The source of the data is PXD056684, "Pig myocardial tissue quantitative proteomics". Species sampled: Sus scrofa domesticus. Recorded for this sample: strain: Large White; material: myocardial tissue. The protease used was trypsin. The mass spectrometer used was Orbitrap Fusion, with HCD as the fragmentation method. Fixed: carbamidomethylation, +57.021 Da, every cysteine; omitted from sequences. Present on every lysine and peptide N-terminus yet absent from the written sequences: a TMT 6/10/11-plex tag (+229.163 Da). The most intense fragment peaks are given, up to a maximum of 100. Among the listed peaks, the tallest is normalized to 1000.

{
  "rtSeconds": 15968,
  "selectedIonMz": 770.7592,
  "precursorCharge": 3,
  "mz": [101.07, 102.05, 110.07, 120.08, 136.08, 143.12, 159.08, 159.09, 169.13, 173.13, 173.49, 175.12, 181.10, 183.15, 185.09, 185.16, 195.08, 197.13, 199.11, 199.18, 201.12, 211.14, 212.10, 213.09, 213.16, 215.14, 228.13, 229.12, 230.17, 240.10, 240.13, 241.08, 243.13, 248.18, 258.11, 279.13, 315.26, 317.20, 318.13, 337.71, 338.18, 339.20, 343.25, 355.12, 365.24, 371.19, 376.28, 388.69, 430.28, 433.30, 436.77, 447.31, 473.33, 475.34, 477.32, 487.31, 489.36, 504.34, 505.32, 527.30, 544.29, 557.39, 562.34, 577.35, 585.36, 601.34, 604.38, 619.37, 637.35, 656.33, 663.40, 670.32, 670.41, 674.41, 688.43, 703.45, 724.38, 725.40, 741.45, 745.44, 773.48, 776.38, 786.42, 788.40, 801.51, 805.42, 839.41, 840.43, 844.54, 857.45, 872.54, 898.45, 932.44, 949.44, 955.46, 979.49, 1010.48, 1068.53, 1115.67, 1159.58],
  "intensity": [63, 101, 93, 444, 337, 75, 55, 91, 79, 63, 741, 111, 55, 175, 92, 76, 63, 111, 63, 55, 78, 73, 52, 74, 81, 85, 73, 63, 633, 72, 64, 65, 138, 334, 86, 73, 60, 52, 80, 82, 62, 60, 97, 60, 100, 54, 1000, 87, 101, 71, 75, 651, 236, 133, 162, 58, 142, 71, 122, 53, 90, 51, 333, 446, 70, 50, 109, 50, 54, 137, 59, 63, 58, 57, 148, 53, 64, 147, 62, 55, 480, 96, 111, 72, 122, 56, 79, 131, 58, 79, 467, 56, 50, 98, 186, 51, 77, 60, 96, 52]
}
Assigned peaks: [(101.07, "immonium Q"), (102.05, "immonium E"), (120.08, "immonium F"), (136.08, "immonium Y"), (230.17, "intact tag"), (317.20, "b1"), (371.19, "internal-LEQ"), (376.28, "y1"), (430.28, "b2"), (447.31, "y2"), (562.34, "y3"), (577.35, "b3"), (674.41, "b4"), (725.40, "y4"), (773.48, "b5"), (840.43, "y5"), (844.54, "a6"), (872.54, "b6"), (955.46, "y6"), (1068.53, "y7")]
Best candidate: SLFPVVLEQLDDYN[Deamidated]AK
Confidence: very high, 99%
PTMs: deamidation on N14
Molecular formula: C101[13C]8H170N20[15N]2O32
Precursor error: -0.1 ppm
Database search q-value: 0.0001
Measured neutral mass: 2309.256 Da